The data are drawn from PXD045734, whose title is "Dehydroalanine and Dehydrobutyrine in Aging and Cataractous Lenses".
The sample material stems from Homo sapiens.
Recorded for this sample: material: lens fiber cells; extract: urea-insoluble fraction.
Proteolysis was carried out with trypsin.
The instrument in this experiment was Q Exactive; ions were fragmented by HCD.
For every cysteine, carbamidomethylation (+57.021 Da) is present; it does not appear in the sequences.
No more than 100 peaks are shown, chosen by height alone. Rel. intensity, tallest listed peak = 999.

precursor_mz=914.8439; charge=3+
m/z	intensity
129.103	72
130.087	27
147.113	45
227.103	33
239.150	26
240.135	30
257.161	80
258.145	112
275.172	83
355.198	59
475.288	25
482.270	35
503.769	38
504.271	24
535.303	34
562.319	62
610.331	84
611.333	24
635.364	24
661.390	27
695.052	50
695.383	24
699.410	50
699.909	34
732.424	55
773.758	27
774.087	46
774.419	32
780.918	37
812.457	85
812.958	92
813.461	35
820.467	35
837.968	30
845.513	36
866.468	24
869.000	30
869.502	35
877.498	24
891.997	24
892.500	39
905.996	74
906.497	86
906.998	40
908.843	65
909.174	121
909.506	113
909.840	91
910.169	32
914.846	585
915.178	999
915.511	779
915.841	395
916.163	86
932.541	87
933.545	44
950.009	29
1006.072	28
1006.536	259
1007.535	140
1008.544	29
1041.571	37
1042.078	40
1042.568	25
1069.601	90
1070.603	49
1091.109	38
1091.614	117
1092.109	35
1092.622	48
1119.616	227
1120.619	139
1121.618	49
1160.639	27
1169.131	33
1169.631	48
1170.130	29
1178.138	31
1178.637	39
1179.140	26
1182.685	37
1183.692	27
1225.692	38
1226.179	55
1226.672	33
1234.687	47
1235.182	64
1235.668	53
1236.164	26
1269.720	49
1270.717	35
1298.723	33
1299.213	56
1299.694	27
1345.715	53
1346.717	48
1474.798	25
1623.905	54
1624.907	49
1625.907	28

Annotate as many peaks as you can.
129.10 y1-H2O, 130.09 y1-NH3, 147.11 y1, 227.10 internal PE, 257.16 y2-H2O, 258.15 y2-NH3, 275.17 y2, 355.20 internal PEK, 475.29 y4, 482.27 b4, 503.77 b9++, 504.27 b9++ M+1, 535.30 y10++, 562.32 y5, 610.33 b5, 611.33 b5 M+1, 635.36 y12++, 661.39 y6, 699.41 y13++, 699.91 y13++ M+1, 732.42 y7, 780.92 b14++, 812.46 y15++, 812.96 y15++ M+1, 813.46 y15++ M+2, 820.47 b7, 845.51 y8, 869.00 y16++, 869.50 y16++ M+1, 877.50 b8, 906.00 b16++, 906.50 b16++ M+1, 907.00 b16++ M+2, 908.84 p-H2O+++, 909.17 p-NH3+++, 909.51 p-NH3+++ M+1, 909.84 p-NH3+++ M+2, 910.17 p-NH3+++ M+3, 914.85 p+++, 915.18 p+++ M+1, 915.51 p+++ M+2, 915.84 p+++ M+3, 932.54 y9, 933.55 y9 M+1, 1006.54 b9, 1007.54 b9 M+1, 1008.54 b9 M+2, 1041.57 b19++, 1042.08 b19++ M+1, 1069.60 y10, 1070.60 y10 M+1, 1091.11 b20++, 1119.62 b10, 1120.62 b10 M+1, 1121.62 b10 M+2, 1169.13 b22-H2O++, 1169.63 b22-H2O++ M+1, 1170.13 b22-H2O++ M+2, 1178.14 b22++, 1178.64 b22++ M+1, 1179.14 b22++ M+2, 1182.69 y11, 1183.69 y11 M+1, 1234.69 b23++, 1235.18 b23++ M+1, 1269.72 y12, 1270.72 y12 M+1, 1298.72 b24++, 1345.72 b12, 1346.72 b12 M+1, 1623.91 y15, 1624.91 y15 M+1, 1625.91 y15 M+2

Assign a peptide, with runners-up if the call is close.
RPVEQPLGEIPEKSLHSIAVSSIQK
Estimated confidence: 0.99

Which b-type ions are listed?
b4, b5, b7, b8, b9, b10, b12, b14, b16, b19, b20, b22, b23 and b24.

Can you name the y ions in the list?
y1, y2, y4, y5, y6, y7, y8, y9, y10, y11, y12, y13, y15 and y16.

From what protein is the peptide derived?
Gap junction alpha-8 protein (GJA8, P48165), residues 238 to 262.